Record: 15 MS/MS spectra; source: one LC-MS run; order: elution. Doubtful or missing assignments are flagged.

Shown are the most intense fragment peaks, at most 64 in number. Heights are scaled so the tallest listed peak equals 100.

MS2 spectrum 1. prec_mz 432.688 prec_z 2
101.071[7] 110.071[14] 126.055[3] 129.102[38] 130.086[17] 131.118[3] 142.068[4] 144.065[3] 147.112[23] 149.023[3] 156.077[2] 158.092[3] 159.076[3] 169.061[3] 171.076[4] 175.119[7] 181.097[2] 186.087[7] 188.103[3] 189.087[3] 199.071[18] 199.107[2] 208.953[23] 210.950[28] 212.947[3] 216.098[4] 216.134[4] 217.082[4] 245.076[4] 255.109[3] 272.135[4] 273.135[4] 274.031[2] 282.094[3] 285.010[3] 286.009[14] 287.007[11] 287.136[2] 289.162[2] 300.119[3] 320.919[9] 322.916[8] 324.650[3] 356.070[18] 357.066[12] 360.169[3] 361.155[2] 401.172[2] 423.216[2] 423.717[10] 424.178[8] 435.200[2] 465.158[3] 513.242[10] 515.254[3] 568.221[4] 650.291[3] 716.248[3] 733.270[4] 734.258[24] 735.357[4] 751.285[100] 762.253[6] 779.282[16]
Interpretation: not identified

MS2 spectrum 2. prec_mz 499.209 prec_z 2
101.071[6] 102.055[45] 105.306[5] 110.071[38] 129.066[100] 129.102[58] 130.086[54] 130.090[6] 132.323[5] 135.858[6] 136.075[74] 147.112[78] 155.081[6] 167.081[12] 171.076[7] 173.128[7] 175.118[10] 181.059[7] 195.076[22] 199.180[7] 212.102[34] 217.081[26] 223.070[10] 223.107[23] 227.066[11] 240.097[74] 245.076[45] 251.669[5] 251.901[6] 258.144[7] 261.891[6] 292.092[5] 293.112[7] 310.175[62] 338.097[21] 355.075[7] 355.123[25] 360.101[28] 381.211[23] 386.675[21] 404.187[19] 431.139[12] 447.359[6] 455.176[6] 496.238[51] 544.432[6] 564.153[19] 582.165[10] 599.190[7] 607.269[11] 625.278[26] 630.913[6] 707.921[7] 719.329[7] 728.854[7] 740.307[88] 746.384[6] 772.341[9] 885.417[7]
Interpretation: EQDEDAYK - 0.98
Chemical formula: C41H60N10O19
Source protein: Large ribosomal subunit protein uL18 (bma-rpl-5, A0A0I9N4S6)
Species: Brugia malayi
Annotation: imm. Q at 101.07, a1 at 102.06, y1-H2O at 129.10, y1-NH3 at 130.09, imm. Y at 136.08, y1 at 147.11, int DE-CO at 217.08, int DE-H2O at 227.07, b2-H2O at 240.10, int DE at 245.08, y2 at 310.18, b3-H2O at 355.12, int DED at 360.10, y3 at 381.21, int DEDA at 431.14, y4 at 496.24, b5-H2O at 599.19, y5-H2O at 607.27, y5 at 625.28, y6 at 740.31

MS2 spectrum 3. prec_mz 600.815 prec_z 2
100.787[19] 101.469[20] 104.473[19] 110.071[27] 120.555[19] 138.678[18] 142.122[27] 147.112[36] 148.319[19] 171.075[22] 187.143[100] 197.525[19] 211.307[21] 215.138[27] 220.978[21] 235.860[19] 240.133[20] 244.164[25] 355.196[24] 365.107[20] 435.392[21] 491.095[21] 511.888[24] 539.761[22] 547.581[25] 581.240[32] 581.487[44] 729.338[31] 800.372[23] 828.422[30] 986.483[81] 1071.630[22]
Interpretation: ITGTVNNEQPK - 0.90
Chemical formula: C50H85N15O19
Source protein: ANK_REP_REGION domain-containing protein (Bm5811, A0A4E9FNM0)
Species: Brugia malayi
Annotation: y1 at 147.11, a2 at 187.14, b2 at 215.14, y2 at 244.16, b4-H2O at 355.20, y7 at 828.42, y9 at 986.48

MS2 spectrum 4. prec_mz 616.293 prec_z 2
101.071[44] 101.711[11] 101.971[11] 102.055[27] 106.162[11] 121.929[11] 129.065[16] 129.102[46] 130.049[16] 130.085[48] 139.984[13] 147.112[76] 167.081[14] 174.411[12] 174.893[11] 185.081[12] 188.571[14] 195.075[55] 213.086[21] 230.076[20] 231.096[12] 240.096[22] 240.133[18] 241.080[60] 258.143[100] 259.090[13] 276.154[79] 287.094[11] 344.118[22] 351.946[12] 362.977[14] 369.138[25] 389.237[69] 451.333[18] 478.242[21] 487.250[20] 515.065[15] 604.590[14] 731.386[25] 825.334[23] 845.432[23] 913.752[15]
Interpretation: EEQNDNLIEK - 0.95
Chemical formula: C50H82N14O22
Source protein: TAR DNA-binding protein 43 N-terminal domain-containing protein (Bm9363, A0A4E9F1C6)
Species: Brugia malayi
Annotation: imm. Q at 101.07, a1 at 102.06, y1-H2O at 129.10, y1-NH3 at 130.09, y1 at 147.11, int ND at 230.08, a2 at 231.10, b2-H2O at 241.08, y2-H2O at 258.14, b2 at 259.09, y2 at 276.15, int NDN at 344.12, b3-H2O at 369.14, y3 at 389.24, y8-H2O^2+ at 478.24, y8^2+ at 487.25, y6 at 731.39, b7-H2O at 825.33, y7 at 845.43

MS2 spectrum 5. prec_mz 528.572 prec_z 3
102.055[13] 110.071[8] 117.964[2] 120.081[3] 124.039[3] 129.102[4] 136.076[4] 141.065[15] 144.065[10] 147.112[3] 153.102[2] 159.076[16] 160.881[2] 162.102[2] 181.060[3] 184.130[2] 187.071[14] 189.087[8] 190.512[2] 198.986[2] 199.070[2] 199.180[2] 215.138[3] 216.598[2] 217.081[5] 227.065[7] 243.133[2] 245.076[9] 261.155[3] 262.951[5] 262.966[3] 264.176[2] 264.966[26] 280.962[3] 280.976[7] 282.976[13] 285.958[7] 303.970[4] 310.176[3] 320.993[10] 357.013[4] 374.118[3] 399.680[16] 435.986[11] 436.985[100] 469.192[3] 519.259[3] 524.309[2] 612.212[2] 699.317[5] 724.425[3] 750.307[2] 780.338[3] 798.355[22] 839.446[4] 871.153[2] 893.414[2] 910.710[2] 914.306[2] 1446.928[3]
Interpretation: GEEDELLPMGDHNK - 0.75; other - 0.25
Annotation: imm. E at 102.06, imm. H at 110.07, y1-H2O at 129.10, y1 at 147.11, a2 at 159.08, b2 at 187.07, y2 at 261.16, int EED at 374.12, y7^2+ at 399.68, y12^2+ at 699.32, y7-H2O at 780.34, y7 at 798.36

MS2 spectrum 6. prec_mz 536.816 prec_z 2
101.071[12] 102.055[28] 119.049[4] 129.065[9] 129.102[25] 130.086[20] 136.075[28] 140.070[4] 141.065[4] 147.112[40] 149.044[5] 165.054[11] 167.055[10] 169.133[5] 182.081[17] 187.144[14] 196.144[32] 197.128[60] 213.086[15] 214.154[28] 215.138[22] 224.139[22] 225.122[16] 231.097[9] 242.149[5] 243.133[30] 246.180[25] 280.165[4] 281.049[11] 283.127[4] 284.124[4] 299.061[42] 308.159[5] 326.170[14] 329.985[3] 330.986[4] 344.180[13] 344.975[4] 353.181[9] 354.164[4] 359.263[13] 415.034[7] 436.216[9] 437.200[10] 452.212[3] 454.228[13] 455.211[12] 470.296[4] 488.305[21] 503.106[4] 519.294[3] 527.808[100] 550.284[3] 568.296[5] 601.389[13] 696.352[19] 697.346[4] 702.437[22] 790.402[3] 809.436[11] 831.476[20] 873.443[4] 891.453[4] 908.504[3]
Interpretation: QLETIEIVK - 0.99
Chemical formula: C48H85N11O16
Source protein: TAR DNA-binding protein 43 N-terminal domain-containing protein (Bm9363, A0A4E9F1C6)
Species: Brugia malayi
Annotation: a1 at 101.07, imm. E at 102.06, y1-H2O at 129.10, y1-NH3 at 130.09, y1 at 147.11, int TI-CO at 187.14, int TI-H2O at 197.13, int ET-H2O at 213.09, a2 at 214.15, int TI at 215.14, b2-H2O at 224.14, b2-NH3 at 225.12, int ET at 231.10, b2 at 242.15, int LE at 243.13, y2 at 246.18, int LET-H2O at 326.17, int LET at 344.18, b3-H2O at 353.18, b3-NH3 at 354.16, y3 at 359.26, b4-H2O at 454.23, b4-NH3 at 455.21, y4-H2O at 470.30, y4 at 488.31, precursor-H2O^2+ at 527.81, b5-NH3 at 568.30, y5 at 601.39, b6-H2O at 696.35, y6 at 702.44, b7-H2O at 809.44, y7 at 831.48, b8-H2O at 908.50

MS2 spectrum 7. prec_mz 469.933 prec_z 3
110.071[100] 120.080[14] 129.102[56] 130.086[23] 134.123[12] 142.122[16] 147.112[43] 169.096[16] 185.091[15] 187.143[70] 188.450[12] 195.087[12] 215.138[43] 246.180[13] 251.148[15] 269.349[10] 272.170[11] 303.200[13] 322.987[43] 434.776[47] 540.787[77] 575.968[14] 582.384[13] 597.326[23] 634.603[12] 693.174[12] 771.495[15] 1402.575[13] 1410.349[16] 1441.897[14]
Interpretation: none found

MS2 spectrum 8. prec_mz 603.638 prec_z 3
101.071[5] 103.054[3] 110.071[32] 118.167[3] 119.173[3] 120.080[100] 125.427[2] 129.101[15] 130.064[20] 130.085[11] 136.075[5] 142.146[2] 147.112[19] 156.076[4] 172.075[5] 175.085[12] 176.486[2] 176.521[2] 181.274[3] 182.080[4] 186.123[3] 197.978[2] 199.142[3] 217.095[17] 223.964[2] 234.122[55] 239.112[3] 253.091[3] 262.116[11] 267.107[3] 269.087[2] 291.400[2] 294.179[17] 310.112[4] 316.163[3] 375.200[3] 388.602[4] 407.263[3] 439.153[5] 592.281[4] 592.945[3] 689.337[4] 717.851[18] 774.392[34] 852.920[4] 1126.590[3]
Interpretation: NFLGDHEGGSLQFLFK - 0.90
Chemical formula: C84H121N21O24
Source protein: mannose-6-phosphate isomerase (Bm13978, A0A4E9EY54)
Species: Brugia malayi
Annotation: imm. Q at 101.07, imm. H at 110.07, imm. F at 120.08, y1-H2O at 129.10, y1-NH3 at 130.09, y1 at 147.11, a2 at 234.12, int HE-CO at 239.11, int DH at 253.09, b2 at 262.12, int HE at 267.11, y2 at 294.18, int GDH at 310.11, b3 at 375.20, y3 at 407.26, int GDHE at 439.15, y12^2+ at 689.34, y13^2+ at 717.85, y14^2+ at 774.39

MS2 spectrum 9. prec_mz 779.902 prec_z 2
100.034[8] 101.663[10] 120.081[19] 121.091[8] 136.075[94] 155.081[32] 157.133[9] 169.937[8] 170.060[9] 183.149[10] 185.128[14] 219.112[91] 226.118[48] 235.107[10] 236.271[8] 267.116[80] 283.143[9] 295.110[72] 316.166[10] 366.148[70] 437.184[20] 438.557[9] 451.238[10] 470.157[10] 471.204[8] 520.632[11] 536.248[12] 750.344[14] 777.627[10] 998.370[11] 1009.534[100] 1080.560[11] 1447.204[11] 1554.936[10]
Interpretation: YMALAPGAYFVDIK - 0.70; other - 0.30
Annotation: imm. F at 120.08, imm. Y at 136.08, int PG at 155.08, int AL-CO at 157.13, int AL at 185.13, int APG at 226.12, int AY at 235.11, a2 at 267.12, b2 at 295.11, b3 at 366.15, int PGAYF at 536.25, y9 at 1009.53, y10 at 1080.56

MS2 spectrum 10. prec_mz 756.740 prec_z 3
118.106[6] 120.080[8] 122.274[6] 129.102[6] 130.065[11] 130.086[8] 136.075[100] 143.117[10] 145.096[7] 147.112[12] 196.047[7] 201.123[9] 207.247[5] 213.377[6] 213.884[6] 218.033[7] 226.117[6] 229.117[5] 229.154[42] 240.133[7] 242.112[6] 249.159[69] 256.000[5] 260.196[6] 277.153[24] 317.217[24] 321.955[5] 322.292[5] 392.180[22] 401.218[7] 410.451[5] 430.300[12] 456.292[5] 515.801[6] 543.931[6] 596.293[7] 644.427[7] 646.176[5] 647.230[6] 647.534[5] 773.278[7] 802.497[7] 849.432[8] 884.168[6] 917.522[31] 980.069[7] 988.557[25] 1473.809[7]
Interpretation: YIDLSSGITSATAADSATLLGLK - 0.99
Chemical formula: C99H166N24O36
Source protein: ATP-dependent 6-phosphofructokinase (Bm8557, A0A0H5S2N9)
Species: Brugia malayi
Annotation: y1-H2O at 129.10, y1-NH3 at 130.09, imm. Y at 136.08, y1 at 147.11, int LS at 201.12, int ID at 229.12, a2 at 249.16, y2 at 260.20, b2 at 277.15, y3 at 317.22, b3 at 392.18, y4 at 430.30, y6 at 644.43, y8 at 802.50, b8 at 849.43, y9 at 917.52, y10 at 988.56

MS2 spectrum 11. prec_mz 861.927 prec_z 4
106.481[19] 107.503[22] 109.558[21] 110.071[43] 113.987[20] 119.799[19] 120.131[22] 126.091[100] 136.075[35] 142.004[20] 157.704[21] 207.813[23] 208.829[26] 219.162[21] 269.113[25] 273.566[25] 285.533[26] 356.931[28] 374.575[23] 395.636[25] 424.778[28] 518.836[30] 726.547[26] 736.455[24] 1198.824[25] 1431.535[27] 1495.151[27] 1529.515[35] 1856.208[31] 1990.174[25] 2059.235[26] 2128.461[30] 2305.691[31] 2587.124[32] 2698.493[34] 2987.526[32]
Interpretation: no confident match

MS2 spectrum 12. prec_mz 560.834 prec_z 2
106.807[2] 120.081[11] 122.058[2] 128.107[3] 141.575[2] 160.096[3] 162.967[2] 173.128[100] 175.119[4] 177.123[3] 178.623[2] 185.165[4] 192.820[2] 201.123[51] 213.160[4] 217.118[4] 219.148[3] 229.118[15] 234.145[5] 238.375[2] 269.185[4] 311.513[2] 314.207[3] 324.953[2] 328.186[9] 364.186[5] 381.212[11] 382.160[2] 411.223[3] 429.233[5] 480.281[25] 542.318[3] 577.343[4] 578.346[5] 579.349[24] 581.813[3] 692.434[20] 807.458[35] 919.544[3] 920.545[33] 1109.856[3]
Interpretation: unidentified

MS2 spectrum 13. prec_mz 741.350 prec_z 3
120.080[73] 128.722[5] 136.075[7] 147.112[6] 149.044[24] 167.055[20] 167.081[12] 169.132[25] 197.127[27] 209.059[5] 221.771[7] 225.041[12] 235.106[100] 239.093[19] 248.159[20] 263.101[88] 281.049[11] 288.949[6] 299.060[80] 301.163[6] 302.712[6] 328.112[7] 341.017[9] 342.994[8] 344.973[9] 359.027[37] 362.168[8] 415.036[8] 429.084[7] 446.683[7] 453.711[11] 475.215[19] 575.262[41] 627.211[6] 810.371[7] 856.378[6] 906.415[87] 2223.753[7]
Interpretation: DFVPVYDFSFVPSFPDDTK - 0.90
Chemical formula: C107H144N20O32
Annotation: imm. F at 120.08, imm. Y at 136.08, y1 at 147.11, int VP-CO at 169.13, int VP at 197.13, a2 at 235.11, y2 at 248.16, b2 at 263.10, int PDD at 328.11, b3 at 362.17, y8^2+ at 453.71, int PVYD at 475.22, y5 at 575.26, y8 at 906.42

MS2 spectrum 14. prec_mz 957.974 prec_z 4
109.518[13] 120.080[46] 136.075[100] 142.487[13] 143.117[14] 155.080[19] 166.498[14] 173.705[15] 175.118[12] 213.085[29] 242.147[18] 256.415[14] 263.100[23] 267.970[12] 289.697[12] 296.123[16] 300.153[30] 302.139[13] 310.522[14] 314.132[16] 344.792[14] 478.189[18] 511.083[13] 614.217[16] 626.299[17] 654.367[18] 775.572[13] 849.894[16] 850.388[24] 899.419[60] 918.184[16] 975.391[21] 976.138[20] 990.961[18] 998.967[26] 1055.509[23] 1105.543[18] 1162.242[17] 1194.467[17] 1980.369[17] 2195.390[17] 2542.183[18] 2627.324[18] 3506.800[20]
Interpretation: ADLIDFVEPDTAYAVVLQAVNQDGPGPYSEQHTIR - 0.60; other - 0.40
Annotation: imm. F at 120.08, imm. Y at 136.08, y1 at 175.12, int PDT-H2O at 296.12, b3 at 300.15, int PDT at 314.13, y5 at 654.37, y15^2+ at 849.89, y15^2+ M+1 at 850.39, y16^2+ at 899.42, y27^3+ at 976.14, y18^2+ at 998.97, y19^2+ at 1055.51

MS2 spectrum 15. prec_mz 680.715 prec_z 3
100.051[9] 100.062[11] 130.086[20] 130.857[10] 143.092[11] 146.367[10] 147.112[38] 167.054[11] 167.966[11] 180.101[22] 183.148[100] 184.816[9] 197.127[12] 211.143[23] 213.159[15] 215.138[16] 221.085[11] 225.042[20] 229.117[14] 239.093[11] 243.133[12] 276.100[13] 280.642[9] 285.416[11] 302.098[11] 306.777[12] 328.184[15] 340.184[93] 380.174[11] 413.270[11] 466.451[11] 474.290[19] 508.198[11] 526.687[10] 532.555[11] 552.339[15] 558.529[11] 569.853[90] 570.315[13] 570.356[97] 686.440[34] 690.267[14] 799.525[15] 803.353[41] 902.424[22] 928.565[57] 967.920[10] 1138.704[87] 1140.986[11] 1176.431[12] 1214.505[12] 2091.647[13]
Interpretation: not identified

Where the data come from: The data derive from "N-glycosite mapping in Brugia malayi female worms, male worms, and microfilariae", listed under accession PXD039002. The sample analysed here came from Brugia malayi. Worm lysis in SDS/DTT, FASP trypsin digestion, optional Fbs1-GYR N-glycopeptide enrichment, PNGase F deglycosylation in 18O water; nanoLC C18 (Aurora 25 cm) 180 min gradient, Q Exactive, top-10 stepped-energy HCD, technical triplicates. Enzyme: trypsin. Spectra were acquired by HCD fragmentation; the instrument was Q Exactive.